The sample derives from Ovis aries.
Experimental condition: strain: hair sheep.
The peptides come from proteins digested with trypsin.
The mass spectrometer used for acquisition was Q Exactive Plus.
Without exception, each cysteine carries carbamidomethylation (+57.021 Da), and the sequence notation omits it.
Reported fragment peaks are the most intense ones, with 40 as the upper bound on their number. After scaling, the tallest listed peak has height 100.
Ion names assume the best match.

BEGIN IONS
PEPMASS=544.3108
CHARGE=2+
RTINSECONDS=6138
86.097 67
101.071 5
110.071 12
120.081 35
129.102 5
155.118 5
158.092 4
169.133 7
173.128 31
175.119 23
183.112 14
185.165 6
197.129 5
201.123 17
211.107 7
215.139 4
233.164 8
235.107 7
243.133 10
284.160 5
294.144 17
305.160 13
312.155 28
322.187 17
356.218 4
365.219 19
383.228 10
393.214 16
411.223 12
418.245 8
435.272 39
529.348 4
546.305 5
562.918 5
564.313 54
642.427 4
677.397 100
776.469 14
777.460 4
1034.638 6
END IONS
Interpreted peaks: 175.12: y1 +R | 322.19: y2 +F | 435.27: y3 +L | 564.31: y4 +E | 677.40: y5 +L | 776.47: y6 +V | 211.11: b2 +[-17.0265]-QV | 312.16: b3 +T | 411.22: b4 +V | 158.09: y1-NH3 | 305.16: y2-NH3 | 418.25: y3-NH3 | 546.31: y4-H2O | 294.14: b3-H2O | 393.21: b4-H2O | 183.11: a2 | 284.16: a3 | 383.23: a4 | 173.13: internal VT-CO | 201.12: internal VT | 215.14: internal LE-CO | 243.13: internal LE | 356.22: internal LEL | 86.10: imm L/I | 101.07: imm Q | 120.08: imm F
Putative IDs: {"[-17.0265]-QVTVLELFR": 0.99}
PTMs: cyclisation to pyroglutamate on the N-terminus | Calculated mass: 1086.6073 Da | Mass error: -0.3 ppm | Explained intensity: 85% | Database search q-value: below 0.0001 | Precursor neutral mass: 1086.607 Da